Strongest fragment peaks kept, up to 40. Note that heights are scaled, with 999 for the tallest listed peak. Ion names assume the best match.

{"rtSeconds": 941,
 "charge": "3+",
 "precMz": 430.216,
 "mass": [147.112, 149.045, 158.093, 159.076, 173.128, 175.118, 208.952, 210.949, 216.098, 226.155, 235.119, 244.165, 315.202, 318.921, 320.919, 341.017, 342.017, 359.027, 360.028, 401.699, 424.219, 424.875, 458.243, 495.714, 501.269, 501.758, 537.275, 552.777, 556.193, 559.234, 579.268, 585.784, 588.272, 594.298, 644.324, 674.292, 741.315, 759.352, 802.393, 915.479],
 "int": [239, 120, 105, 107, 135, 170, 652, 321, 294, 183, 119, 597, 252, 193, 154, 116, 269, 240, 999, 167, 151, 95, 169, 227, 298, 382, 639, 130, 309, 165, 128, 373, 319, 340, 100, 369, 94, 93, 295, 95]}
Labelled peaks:
537.28 → y10^2+
244.17 → y2
501.76 → y9^2+
585.78 → y11-NH3^2+
674.29 → y6
594.30 → y11^2+
802.39 → y7
216.10 → b2
315.20 → y3
147.11 → y1
226.16 → y2-H2O
458.24 → y8^2+
401.70 → y7^2+
159.08 → internal AS
915.48 → y8
Peptide: TNASLKEDDAPK
Est. probability: 0.99
Chemical formula: C53H89N15O22
Theoretical neutral mass: 1287.6307 Da
Intensity explained: 44%
Bonds covered: 9 of 11
Protein match: Nucleolar protein 1 (Nop2, G3GUM9)
Protein's organism: Cricetulus griseus
Order taken from the database: E7-D9

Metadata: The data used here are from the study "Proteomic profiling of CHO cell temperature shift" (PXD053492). The sample was taken from Cricetulus griseus. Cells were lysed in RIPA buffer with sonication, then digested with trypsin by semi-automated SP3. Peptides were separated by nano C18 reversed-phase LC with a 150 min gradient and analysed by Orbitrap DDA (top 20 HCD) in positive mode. Experimental condition: strain: CHO-K1 (monoclonal antibody producing); material: cells; medium: SFM-II; treatment: temperature shift to 31 °C. Digestion enzyme: trypsin. Instrument: Orbitrap Eclipse, HCD.